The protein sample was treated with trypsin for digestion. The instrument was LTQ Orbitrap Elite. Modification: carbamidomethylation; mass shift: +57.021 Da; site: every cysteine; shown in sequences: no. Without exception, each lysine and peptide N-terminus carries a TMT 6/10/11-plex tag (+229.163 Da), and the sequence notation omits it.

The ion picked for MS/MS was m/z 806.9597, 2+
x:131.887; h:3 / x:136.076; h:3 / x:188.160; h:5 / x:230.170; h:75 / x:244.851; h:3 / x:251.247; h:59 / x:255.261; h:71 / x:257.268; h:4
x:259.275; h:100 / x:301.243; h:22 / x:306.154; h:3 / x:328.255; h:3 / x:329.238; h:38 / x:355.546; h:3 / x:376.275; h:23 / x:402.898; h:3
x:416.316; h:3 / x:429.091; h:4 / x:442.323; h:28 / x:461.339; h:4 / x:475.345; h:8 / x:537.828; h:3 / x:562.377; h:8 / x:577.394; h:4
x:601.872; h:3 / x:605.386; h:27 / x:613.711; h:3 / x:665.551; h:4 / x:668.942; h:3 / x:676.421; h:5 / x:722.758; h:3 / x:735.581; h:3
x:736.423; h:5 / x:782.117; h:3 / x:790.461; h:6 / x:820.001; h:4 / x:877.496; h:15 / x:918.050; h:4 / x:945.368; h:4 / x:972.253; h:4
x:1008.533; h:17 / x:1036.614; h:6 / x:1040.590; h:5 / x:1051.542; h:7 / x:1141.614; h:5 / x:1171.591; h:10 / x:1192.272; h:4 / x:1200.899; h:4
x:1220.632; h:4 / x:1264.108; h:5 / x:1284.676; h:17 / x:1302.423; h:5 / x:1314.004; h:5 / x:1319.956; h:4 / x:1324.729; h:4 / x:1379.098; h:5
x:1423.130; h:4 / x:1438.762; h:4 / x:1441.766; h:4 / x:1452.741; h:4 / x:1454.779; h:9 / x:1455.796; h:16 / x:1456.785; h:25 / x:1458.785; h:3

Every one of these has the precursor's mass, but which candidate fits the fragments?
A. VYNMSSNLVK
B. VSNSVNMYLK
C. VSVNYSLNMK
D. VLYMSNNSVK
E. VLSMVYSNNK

D = VLYMSNNSVK. Matched fragment ions of the b and y series: 4 for A, 3 for B, 3 for C, 14 for D and 5 for E.

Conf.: high
Peak annotations: y1 376.275, y2 475.345, y3 562.377, y4 676.421, y5 790.461, y6 877.496, y7 1008.533, y8 1171.591, y9 1284.676, b1 329.238, b2 442.323, b3 605.386, b4 736.423, b7 1051.542, b9-NH3 1220.632, a1 301.243, a3 577.394, imm Y 136.076, intact tag 230.170